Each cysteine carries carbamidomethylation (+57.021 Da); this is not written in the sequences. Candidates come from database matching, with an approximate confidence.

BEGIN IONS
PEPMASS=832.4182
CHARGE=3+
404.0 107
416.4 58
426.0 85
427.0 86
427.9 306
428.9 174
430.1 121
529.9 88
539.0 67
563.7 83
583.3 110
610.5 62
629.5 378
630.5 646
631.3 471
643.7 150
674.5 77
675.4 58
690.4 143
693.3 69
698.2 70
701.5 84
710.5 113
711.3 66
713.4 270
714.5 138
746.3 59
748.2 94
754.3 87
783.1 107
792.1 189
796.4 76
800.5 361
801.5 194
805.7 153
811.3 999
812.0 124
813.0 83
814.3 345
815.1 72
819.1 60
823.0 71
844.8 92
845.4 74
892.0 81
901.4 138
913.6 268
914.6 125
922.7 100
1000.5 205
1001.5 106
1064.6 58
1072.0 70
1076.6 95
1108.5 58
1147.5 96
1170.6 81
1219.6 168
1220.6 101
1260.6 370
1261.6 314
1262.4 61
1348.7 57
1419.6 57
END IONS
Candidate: RPTEVSCAVM(+15.99)SGQYLSPAELKR
Probability correct: 99%
Mods: oxidation on M10 | Molecular formula: C105H175N31O35S2 | Calculated monoisotopic mass: 2494.2308 Da | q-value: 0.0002 | Protein's organism: Chlamydomonas reinhardtii | Precursor neutral mass: 2494.233 Da
Fragment assignments: 416.4 y3 | 539.0 y9^2+ | 583.3 b5 | 701.5 b13-H2O^2+ | 710.5 b13^2+ | 713.4 y6 | 714.5 y6 M+1 | 748.2 y13^2+ or y20^3+ | 792.1 b14^2+ | 800.5 y7 | 801.5 y7 M+1 | 892.0 b16^2+ | 901.4 b8 | 913.6 y8 or y16^2+ | 1000.5 b9 | 1001.5 b9 M+1 | 1076.6 y9 | 1147.5 b10 | 1170.6 y21^2+ | 1348.7 y12 | 1419.6 b13

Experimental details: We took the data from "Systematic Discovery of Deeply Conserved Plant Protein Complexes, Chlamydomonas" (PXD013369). The origin of the sample is Chlamydomonas reinhardtii. The sample: run type: fraction series; strain: UTEX 2337 (cell wall-less); material: whole cells; extract: nuclear extract (CelLytic PN kit); method: size exclusion fractionation (BioSep-SEC-s4000), Orbitrap Fusion; fraction: 14. The peptides come from proteins digested with trypsin. Fragment tolerance: 0.5 m/z.